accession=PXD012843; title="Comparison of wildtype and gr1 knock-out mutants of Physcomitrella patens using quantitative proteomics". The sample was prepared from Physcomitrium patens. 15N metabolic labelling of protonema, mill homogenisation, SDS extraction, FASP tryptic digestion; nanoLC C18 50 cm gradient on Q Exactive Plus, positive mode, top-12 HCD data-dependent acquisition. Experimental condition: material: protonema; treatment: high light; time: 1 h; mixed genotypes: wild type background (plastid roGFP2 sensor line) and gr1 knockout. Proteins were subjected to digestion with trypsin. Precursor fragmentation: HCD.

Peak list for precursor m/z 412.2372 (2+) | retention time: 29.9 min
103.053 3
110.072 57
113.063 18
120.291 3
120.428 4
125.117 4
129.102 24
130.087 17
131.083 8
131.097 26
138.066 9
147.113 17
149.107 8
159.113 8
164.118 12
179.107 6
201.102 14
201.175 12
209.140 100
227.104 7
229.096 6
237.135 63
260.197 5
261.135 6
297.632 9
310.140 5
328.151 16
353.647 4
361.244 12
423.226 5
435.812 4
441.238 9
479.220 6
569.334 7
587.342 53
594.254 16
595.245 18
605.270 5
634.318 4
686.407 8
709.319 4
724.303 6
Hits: {"HVPETLK": "99%"}
Formula: C37H62N10O11
Share of listed intensity explained: 62%
Bonds covered: 5 of 6
Protein match: thioredoxin-dependent peroxiredoxin (LOC112277170, A0A2K1IDG0)
Explained peaks:
103.053 3 none
110.072 57 immonium H
113.063 18 none
120.291 3 none
120.428 4 none
125.117 4 none
129.102 24 y_1-H2O
130.087 17 y_1-NH3
131.083 8 none
131.097 26 none
138.066 9 none
147.113 17 y_1
149.107 8 none
159.113 8 none
164.118 12 none
179.107 6 none
201.102 14 none
201.175 12 none
209.140 100 a_2
227.104 7 int PE
229.096 6 none
237.135 63 b_2
260.197 5 y_2
261.135 6 none
297.632 9 none
310.140 5 int PET-H2O
328.151 16 int PET
353.647 4 none
361.244 12 y_3
423.226 5 none
435.812 4 none
441.238 9 none
479.220 6 none
569.334 7 y_5-H2O
587.342 53 y_5
594.254 16 none
595.245 18 none
605.270 5 none
634.318 4 none
686.407 8 y_6
709.319 4 none
724.303 6 none